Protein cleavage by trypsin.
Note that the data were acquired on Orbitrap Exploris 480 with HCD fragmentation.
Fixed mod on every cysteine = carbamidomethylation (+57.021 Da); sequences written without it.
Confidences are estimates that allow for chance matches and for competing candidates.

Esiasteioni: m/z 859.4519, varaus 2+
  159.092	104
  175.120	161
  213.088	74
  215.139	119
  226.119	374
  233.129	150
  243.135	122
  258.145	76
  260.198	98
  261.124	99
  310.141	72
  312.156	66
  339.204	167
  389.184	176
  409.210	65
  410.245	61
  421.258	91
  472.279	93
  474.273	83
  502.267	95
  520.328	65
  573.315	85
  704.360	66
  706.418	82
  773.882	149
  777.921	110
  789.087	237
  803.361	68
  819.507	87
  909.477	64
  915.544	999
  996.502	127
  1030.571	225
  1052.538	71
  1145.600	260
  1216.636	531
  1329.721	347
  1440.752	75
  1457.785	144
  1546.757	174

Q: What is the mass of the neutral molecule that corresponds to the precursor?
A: Neutral mass: 1716.889 Da; formula: (m/z − 1.00728) × 2.

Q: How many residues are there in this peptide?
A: Peptide length = 15 residues.

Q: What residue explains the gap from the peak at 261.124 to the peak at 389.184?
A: gap=128.060; residue=glutamine (Q); residue mass=128.059

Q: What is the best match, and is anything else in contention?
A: YPQLADDPANIVFVR
Reliability: high
Runners-up: none

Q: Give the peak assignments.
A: {"y1": 175.12, "y3": 421.26, "y4": 520.33, "y8": 915.54, "y9": 1030.57, "y10": 1145.60, "y11": 1216.64, "y12": 1329.72, "y13": 1457.79, "y14++": 777.92, "b2": 261.12, "b3": 389.18, "b4": 502.27, "b7": 803.36, "y13-NH3": 1440.75, "a2": 233.13, "a4": 474.27, "DP internal": 213.09, "PQ internal": 226.12, "PQL internal": 339.20}

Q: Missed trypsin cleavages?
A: No site was missed.

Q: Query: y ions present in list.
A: y1, y3, y4, y8, y9, y10, y11, y12, y13 and y14.